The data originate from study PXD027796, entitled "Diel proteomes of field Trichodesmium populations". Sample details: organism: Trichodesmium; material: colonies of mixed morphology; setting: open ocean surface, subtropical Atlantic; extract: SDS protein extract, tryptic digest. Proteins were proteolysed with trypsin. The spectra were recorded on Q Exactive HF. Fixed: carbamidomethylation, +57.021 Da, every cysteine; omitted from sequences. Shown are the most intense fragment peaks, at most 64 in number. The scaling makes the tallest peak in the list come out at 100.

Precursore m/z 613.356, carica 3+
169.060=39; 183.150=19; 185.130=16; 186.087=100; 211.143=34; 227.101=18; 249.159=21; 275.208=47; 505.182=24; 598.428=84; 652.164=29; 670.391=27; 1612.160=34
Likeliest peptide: GQISIHTENIFPIIKK
Conf.: 90%
PTMs: none
Elemental formula: C85H140N22O23
Explained intensity: 71%
Cleavages seen: 4 of 15
Observed mass: 1837.046 Da
Residues whose order the peaks leave open: G1-Q2, I3-I5, H6-F11, P12-I14
Labelled peaks: 169.060 b2-17 | 183.150 PI-28 internal | 186.087 b2 | 211.143 PI internal | 275.208 y2 | 598.428 y5 | 670.391 y11(2+)